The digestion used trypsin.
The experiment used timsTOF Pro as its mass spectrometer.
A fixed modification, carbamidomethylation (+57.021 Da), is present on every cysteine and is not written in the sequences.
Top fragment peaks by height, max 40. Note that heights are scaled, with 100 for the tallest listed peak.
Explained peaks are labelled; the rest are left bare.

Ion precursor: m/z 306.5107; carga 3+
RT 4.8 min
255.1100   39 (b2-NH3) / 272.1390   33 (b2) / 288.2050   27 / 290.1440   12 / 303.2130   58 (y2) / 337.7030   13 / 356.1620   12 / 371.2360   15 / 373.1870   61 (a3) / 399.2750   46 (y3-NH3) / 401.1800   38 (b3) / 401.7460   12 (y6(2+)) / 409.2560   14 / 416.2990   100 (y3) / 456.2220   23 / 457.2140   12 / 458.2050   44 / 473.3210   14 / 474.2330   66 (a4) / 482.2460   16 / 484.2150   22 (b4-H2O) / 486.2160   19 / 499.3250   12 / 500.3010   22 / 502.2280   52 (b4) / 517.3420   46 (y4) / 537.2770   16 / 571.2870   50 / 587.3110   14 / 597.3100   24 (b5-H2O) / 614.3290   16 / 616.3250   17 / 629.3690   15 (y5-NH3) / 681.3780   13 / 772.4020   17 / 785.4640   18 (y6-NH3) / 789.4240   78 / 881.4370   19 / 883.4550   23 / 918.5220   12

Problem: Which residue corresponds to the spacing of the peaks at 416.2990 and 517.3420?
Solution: The residue mass of threonine (T) is 101.0477, which matches the gap of 101.0430.

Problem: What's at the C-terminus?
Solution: K = lysine.

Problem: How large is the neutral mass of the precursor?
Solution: That works out to 916.510 Da: (m/z − 1.00728) × 3.

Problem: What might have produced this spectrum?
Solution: DRETIRK, 0.99

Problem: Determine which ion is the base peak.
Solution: m/z 416.2990 is identified as y3, representing the last 3 residues (IRK), charge 1+.